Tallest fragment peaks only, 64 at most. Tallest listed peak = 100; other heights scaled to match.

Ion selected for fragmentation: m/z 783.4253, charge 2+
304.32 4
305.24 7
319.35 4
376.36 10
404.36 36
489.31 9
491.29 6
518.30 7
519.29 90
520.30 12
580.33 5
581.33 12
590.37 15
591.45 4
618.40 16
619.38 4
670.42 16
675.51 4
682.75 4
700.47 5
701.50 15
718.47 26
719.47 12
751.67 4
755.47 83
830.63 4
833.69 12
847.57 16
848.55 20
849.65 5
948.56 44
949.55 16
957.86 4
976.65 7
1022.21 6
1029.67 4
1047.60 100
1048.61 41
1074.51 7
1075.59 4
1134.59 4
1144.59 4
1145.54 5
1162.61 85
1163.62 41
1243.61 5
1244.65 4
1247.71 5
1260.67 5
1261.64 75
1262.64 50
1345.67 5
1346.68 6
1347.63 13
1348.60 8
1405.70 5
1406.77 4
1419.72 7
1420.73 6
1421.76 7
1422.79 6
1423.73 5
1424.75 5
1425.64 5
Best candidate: [iTRAQ8plex]-VDVTEQTGLSGR
Confidence: very high
PTMs: an iTRAQ 8-plex tag on the N-terminus | Molecular formula: C58[13C]7H112N19[15N]O24 | Monoisotopic mass: 1564.8364 Da | Share of listed intensity explained: 62% | Bonds covered: 9 of 11 | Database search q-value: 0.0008 | Source protein: Thioredoxin-related transmembrane protein 1 (Tmx1, A0A8I6A1Z5) | Position in protein: 153-164 | Residues whose order the peaks leave open: S10-R12
Marked peaks: 319.35 [y(3)] | 376.36 [a(1)] | 404.36 [b(1)] | 489.31 [y(5)] | 491.29 [a(2)] | 519.29 [b(2)] | 520.30 [b(2) isotope] | 590.37 [y(6)] | 591.45 [y(6) isotope] | 618.40 [b(3)] | 619.38 [b(3) isotope] | 700.47 [y(7)-H2O] | 701.50 [b(4)-H2O] | 718.47 [y(7)] | 719.47 [b(4)] | 847.57 [y(8)] | 848.55 [b(5)] | 849.65 [b(5) isotope] | 948.56 [y(9)] | 949.55 [y(9) isotope] | 976.65 [b(6)] | 1029.67 [y(10)-H2O] | 1047.60 [y(10)] | 1048.61 [y(10) isotope] | 1134.59 [b(8)] | 1144.59 [y(11)-H2O] | 1145.54 [y(11)-NH3] | 1162.61 [y(11)] | 1163.62 [y(11) isotope] | 1247.71 [b(9)]

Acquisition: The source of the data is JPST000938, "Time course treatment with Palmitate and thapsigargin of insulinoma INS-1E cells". Sample species: Rattus rattus. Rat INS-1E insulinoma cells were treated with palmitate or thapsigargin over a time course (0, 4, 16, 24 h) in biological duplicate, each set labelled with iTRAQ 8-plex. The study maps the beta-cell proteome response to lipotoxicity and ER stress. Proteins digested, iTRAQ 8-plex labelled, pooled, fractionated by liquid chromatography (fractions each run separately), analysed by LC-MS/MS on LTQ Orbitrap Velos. Peptides were generated by digestion with trypsin. Fragmentation: CID; instrument: LTQ Orbitrap Velos. Fragment m/z values are accurate only to about 0.5.